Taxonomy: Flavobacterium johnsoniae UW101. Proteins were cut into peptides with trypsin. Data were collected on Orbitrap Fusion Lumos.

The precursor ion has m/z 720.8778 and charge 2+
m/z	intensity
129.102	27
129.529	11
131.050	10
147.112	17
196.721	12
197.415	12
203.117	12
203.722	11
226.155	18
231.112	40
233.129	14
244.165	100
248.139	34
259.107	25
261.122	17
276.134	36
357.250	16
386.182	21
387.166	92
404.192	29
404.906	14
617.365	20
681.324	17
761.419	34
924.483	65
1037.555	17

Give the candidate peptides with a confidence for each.
QFQIYGSPYLPK
How sure: 99%

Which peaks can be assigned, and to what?
129.102: y1-H2O, 147.112: y1, 226.155: y2-H2O, 233.129: int PY-CO, 244.165: y2, 248.139: a2, 259.107: b2-NH3, 261.122: int PY, 276.134: b2, 357.250: y3, 386.182: b3-H2O, 387.166: b3-NH3, 404.192: b3, 617.365: y5, 761.419: y7, 924.483: y8

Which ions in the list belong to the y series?
y1, y2, y3, y5, y7 and y8.

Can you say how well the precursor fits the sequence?
The expected m/z is 720.8797, making the error -2.7 ppm.

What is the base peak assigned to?
At m/z 244.165: y2, corresponding to the last 2 residues (PK), charge 1+.

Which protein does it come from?
Uncharacterized conserved protein UCP016719 (Fjoh_4806, A5FAG3), residues 263 to 274.